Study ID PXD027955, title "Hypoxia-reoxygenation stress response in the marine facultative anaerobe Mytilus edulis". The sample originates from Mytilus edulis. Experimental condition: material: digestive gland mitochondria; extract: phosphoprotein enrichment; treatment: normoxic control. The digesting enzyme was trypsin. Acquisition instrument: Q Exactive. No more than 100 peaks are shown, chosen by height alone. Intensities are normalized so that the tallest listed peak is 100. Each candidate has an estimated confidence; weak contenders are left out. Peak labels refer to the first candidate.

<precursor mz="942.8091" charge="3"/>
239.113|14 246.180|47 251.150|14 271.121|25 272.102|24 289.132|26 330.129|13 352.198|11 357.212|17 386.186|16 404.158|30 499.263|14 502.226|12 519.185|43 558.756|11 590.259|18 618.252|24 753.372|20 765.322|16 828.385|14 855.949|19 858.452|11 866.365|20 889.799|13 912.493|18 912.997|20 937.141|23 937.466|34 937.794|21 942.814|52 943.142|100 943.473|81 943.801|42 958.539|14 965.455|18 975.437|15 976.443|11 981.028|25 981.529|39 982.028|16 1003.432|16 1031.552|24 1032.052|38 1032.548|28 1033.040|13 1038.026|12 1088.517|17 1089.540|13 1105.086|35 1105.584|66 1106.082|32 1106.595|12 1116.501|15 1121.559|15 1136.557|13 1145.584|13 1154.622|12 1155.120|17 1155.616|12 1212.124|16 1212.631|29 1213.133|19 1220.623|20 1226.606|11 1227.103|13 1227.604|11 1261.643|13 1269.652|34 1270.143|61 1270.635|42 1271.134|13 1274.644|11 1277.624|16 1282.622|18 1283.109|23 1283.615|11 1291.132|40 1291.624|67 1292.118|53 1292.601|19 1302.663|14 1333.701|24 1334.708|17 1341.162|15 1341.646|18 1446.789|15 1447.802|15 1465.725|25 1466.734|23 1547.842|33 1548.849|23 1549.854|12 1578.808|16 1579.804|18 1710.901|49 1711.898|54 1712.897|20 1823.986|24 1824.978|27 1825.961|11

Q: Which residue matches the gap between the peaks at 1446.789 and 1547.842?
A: Gap 101.053: threonine (T), residue mass 101.048.

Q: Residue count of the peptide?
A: A total of 23 residues.

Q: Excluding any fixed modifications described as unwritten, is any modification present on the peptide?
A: Yes. What should be reported: carbamidomethylation on C1.

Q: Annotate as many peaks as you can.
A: 239.113 int. TH | 246.180 y2 | 251.150 int. HL | 271.121 b2-H2O | 272.102 b2-NH3 | 289.132 b2 | 330.129 int. DDV | 352.198 int. THL | 357.212 y3-H2O | 404.158 b3 | 499.263 int. FTHL | 502.226 b8^2+ | 519.185 b4 | 558.756 b9^2+ | 590.259 a5 | 618.252 b5 | 753.372 y6 | 765.322 b6 | 855.949 y14^2+ | 866.365 b7 | 912.493 y15^2+ | 912.997 y15^2+ 13C | 937.141 p-NH3^3+ | 965.455 y8 | 975.437 a8 | 976.443 a8 13C | 981.028 y16^2+ | 981.529 y16^2+ 13C | 982.028 y16^2+ 13C2 | 1003.432 b8 | 1031.552 y17^2+ | 1032.052 y17^2+ 13C | 1032.548 y17^2+ 13C2 | 1088.517 a9 | 1105.086 y18^2+ | 1105.584 y18^2+ 13C | 1106.082 y18^2+ 13C2 | 1116.501 b9 | 1121.559 y9 | 1136.557 b19-NH3^2+ | 1154.622 y19^2+ | 1155.120 y19^2+ 13C | 1155.616 y19^2+ 13C2 | 1212.124 y20^2+ | 1212.631 y20^2+ 13C | 1213.133 y20^2+ 13C2 | 1220.623 y10 | 1226.606 b20^2+ | 1227.103 b20^2+ 13C | 1227.604 b20^2+ 13C2 | 1269.652 y21^2+ | 1270.143 y21^2+ 13C | 1270.635 y21^2+ 13C2 | 1271.134 y21^2+ 13C3 | 1282.622 b21-NH3^2+ | 1291.132 b21^2+ | 1291.624 b21^2+ 13C | 1292.118 b21^2+ 13C2 | 1333.701 y11 | 1334.708 y11 13C | 1446.789 y12 | 1447.802 y12 13C | 1547.842 y13 | 1548.849 y13 13C | 1549.854 y13 13C2 | 1710.901 y14 | 1711.898 y14 13C | 1712.897 y14 13C2 | 1823.986 y15 | 1824.978 y15 13C

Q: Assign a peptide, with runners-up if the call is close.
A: C[+57.0215]KDDVFTHLYTLIVRPDNTYEVK
Confidence: secure

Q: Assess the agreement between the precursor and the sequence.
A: Compared with the calculated m/z (942.8092), the error amounts to -0.1 ppm.